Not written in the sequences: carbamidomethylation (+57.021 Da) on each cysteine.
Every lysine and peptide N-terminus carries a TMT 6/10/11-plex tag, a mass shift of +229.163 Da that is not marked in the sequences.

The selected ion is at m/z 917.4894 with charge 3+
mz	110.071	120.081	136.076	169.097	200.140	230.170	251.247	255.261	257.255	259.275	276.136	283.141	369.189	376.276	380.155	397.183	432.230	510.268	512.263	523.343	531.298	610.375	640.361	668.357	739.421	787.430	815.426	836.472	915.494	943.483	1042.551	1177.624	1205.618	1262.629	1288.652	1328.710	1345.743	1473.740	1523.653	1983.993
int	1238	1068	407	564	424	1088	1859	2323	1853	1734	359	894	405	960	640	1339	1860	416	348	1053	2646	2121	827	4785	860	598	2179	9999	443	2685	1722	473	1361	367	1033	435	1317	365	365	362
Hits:
1) SDVHFQVYTVPANNLPESFK, probability 0.99
Modified residues: only the fixed ones
Calculated mass: 2749.4481 Da
Precursor error: -0.6 ppm
Intensity explained: 81%
Cleavages seen: 13 of 19
Observed mass: 2749.446 Da
Fragment annotation:
836.47	y5
668.36	b4
943.48	b6
531.30	b3
815.43	b5
610.38	y3
432.23	b2
1042.55	b7
1205.62	b8
397.18	internal PANN
1345.74	y10
110.07	immonium H
230.17	intact tag
120.08	immonium F
523.34	y2
1288.65	b9-18
376.28	y1
283.14	internal PAN
739.42	y4
640.36	a4
787.43	a5
169.10	internal PA
1177.62	a8
915.49	a6
1328.71	y10-17
510.27	internal PANNL
136.08	immonium Y
276.14	internal FQ
512.26	internal VHFQ

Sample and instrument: Sample organism: Mytilus galloprovincialis. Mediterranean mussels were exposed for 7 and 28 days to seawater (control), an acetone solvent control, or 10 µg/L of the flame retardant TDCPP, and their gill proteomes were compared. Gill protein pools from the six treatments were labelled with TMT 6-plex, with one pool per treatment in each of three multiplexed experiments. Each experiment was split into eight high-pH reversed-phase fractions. Conditions of this sample: run type: fraction series; material: gills; mixed conditions: control, solvent control (acetone) and TDCPP 10 µg/L at 7 and 28 days; extract: high pH reversed-phase peptide fraction; fraction: fraction 6. Proteins were proteolysed with trypsin. Note that the instrument was LTQ Orbitrap Elite.